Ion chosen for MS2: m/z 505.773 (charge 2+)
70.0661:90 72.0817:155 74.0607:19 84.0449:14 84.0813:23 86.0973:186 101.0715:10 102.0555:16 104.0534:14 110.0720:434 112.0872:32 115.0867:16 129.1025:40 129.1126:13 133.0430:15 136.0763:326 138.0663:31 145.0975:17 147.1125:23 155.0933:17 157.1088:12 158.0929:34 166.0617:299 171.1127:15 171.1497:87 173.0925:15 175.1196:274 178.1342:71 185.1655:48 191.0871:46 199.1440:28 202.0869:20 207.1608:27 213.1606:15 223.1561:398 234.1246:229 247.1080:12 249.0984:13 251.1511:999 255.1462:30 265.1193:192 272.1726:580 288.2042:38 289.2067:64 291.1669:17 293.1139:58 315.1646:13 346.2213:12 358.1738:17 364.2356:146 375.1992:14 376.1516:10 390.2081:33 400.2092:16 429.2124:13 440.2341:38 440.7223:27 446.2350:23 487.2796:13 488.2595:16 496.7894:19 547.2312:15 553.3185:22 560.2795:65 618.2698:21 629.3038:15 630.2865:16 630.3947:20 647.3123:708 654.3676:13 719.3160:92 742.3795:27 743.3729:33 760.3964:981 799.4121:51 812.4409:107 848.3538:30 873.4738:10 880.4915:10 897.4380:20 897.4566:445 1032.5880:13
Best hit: LHISNAAER [99%]
Modified residues: none | Monoisotopic mass: 1009.5305 Da | Intensity explained: 60% | Bond coverage: 7 of 8 | Protein match: Glutathione-regulated potassium-efflux system ancillary protein KefF (kefF, A0ABY3Z1J0) | Position in protein: 61-69 | Neutral mass: 1009.531 Da
Ion assignments: 251.1511: b2+, 760.3964: y7+, 647.3123: y6+, 897.4566: y8+, 110.0720: immonium H, 223.1561: a2+, 175.1196: y1+, 86.0973: immonium L/I, 364.2356: b3+, 560.2795: y5+, 158.0929: y1-NH3+, 743.3729: y7-NH3+, 112.0872: immonium R-NH3, 742.3795: y7-H2O+, 440.7223: y8-NH3++, 446.2350: y4+, 358.1738: y3-NH3+, 102.0555: immonium E, 630.2865: y6-NH3+, 629.3038: y6-H2O+, 84.0449: immonium E-H2O, 375.1992: y3+, 129.1126: immonium R, 429.2124: y4-NH3+, 315.1646: internal ISN, 157.1088: y1-H2O+, 346.2213: b3-H2O+

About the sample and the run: The specimen is from Streptomyces rimosus subsp. rimosus. Cleavage enzyme: trypsin. Data were collected on Q Exactive HF. Fragments with a clear isotope pattern were recalculated as singly charged ions.